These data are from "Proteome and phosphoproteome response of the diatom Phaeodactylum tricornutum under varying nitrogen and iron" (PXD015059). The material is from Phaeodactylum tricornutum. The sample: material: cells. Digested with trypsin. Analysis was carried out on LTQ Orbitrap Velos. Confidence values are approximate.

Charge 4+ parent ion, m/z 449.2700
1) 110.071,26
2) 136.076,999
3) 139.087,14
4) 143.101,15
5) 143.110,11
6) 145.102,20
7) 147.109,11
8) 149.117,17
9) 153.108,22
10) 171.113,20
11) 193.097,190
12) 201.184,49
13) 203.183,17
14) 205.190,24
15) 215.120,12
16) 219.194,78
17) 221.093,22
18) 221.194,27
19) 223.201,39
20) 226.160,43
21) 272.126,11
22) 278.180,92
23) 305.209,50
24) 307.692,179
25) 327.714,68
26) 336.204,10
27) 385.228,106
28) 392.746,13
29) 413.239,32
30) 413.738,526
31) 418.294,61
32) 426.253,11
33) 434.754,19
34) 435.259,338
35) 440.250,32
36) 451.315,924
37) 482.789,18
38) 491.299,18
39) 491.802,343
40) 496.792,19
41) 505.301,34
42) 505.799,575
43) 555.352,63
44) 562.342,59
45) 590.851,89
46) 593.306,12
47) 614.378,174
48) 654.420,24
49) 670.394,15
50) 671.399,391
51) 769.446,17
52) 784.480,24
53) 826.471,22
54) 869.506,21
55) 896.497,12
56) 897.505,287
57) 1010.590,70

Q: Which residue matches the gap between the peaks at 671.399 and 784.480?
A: Observed 113.081, residue mass 113.084, matched to leucine or isoleucine (L/I).

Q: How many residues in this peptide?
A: Its length is 11 residues.

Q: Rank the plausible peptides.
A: [iTRAQ8plex]-LHVDGAILGYK[iTRAQ8plex], probability 99%

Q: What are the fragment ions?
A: 110.071 = immonium H | 136.076 = immonium Y | 171.113 = LG internal | 193.097 = GY-CO internal | 221.093 = GY internal | 226.160 = y1++ | 278.180 = b2++ | 305.209 = intact tag | 307.692 = y2++ | 327.714 = b3++ | 336.204 = y3++ | 385.228 = b4++ | 392.746 = y4++ | 413.738 = b5++ | 418.294 = b1 | 440.250 = b6-H2O++ | 451.315 = y1 | 496.792 = b7-H2O++ | 505.799 = b7++ | 555.352 = b2 | 562.342 = b8++ | 590.851 = b9++ | 614.378 = y2 | 654.420 = b3 | 671.399 = y3 | 769.446 = b4 | 784.480 = y4 | 826.471 = b5 | 869.506 = a6 | 897.505 = b6 | 1010.590 = b7